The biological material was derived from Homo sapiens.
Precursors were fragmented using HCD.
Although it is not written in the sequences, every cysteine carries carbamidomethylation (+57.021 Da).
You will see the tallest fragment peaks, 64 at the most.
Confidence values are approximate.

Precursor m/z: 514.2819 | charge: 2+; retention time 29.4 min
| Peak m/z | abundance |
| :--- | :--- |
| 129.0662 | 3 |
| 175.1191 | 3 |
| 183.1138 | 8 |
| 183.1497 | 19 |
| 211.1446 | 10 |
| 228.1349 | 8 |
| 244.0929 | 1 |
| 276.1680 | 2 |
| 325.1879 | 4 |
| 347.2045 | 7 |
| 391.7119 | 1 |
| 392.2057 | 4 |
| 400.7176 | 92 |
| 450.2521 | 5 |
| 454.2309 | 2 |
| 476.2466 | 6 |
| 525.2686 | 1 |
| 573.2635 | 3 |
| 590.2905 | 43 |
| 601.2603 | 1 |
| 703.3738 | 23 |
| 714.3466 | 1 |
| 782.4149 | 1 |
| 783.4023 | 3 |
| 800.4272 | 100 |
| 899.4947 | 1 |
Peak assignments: 175.1191 (y1 +R), 276.1680 (y2 +T), 347.2045 (y3 +A), 476.2466 (y4 +E), 590.2905 (y5 +N), 703.3738 (y6 +L), 800.4272 (y7 +P), 400.7176 (y7^2+), 899.4947 (y8 +V), 450.2521 (y8^2+), 129.0662 (b2 +GA), 228.1349 (b3 +V), 325.1879 (b4 +P), 573.2635 (y5-17), 782.4149 (y7-18), 783.4023 (y7-17), 391.7119 (y7-18^2+), 392.2057 (y7-17^2+), 183.1497 (int PL-28), 211.1446 (int PL), 244.0929 (int NE), 454.2309 (int PLNE), 525.2686 (int PLNEA)
Peptide matches:
1) GAVPLNEATR: very strong, 99%
Molecular formula: C43H74N14O15; Theoretical neutral mass: 1026.5458 Da; Error: +3.3 ppm; From protein: UBX domain-containing protein 2B (UBXN2B, Q14CS0); Location: 96-105; Observed mass: 1026.549 Da